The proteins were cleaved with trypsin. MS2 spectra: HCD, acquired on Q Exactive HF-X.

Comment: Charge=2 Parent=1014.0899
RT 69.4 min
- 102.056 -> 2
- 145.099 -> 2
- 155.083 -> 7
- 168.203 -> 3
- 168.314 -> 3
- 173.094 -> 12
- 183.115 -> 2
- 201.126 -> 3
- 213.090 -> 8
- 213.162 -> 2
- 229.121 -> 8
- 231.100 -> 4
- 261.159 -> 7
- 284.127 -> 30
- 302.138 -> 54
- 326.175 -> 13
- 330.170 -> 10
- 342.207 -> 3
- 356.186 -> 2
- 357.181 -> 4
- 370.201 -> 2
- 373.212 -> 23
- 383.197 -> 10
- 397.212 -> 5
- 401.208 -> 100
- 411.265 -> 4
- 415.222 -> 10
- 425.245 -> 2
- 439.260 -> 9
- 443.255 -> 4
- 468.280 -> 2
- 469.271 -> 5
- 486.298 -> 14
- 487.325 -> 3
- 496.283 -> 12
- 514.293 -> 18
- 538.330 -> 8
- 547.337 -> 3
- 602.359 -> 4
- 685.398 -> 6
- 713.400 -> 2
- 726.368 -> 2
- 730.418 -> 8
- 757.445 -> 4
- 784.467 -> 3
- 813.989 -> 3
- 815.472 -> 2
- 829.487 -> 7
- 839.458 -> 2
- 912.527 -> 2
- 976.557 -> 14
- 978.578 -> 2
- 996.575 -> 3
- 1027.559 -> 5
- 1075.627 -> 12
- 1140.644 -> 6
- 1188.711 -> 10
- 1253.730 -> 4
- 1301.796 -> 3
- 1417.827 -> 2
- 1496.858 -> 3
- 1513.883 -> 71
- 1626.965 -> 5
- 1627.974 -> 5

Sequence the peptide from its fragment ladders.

Neutral mass 2026.165 Da (precursor m/z 1014.0899, 2+).

Start at 19.018 (water plus a proton) and follow the y series from the C-terminus:
y2 261.159: +242.141 = tentatively E + L/I, or K + N, order unknown
y4 487.325: +226.166 = a mass that would fit L/I + L/I
y5 602.359: +115.034 = D
y6 730.418: +128.059 = Q
y7 829.487: +99.069 = V
y8 976.557: +147.070 = F
y9 1075.627: +99.070 = V
y10 1188.711: +113.084 = L/I
y11 1301.796: +113.085 = L/I
y13 1513.883: +212.087 = tentatively D + P, order unknown
y14 1626.965: +113.082 = L/I
From the final y ion to the whole peptide (MH+): 400.21 = a stretch that the mass alone does not identify

Starting from a proton (1.007), the b series reads from the N-terminus:
b2 173.094: +172.087 = tentatively A + T, order unknown
b3 302.138: +129.044 = E
b4 401.208: +99.070 = V
b5 514.293: +113.085 = L/I
b7 726.368: +212.075 = tentatively D + P, order unknown
b8 839.458: +113.090 = L/I

These singly charged ions give only part of the sequence: <172.087>EVL<212.075>LLVFVQD<226.166><242.141>. I and L are not distinguished.

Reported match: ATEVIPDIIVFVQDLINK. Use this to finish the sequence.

The gap of 172.087 is AT, calculated 172.085.
The gap of 212.075 is PD, calculated 212.080.
The gap of 226.166 is LI, calculated 226.168.
The gap of 242.141 is NK, calculated 242.138.
Whole peptide: calculated 2026.135 Da, measured 2026.165.

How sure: confident
Peak labels:
261.159 y2
487.325 y4
602.359 y5
730.418 y6
829.487 y7
976.557 y8
1075.627 y9
1188.711 y10
1301.796 y11
1513.883 y13
757.445 y13²⁺
1626.965 y14
813.989 y14²⁺
173.094 b2
302.138 b3
401.208 b4
514.293 b5
726.368 b7
839.458 b8
1496.858 y13-NH3
155.083 b2-H2O
284.127 b3-H2O
383.197 b4-H2O
496.283 b5-H2O
145.099 a2
373.212 a4
486.298 a5
201.126 int EV-CO
213.090 int PD
213.162 int VI
229.121 int EV
231.100 int TE
326.175 int IPD
330.170 int TEV
342.207 int EVI
357.181 int QDL
425.245 int VIPD
439.260 int EVIP
443.255 int TEVI
538.330 int PDIIV
685.398 int PDIIVF
102.056 imm. E
1627.974 y14 isotope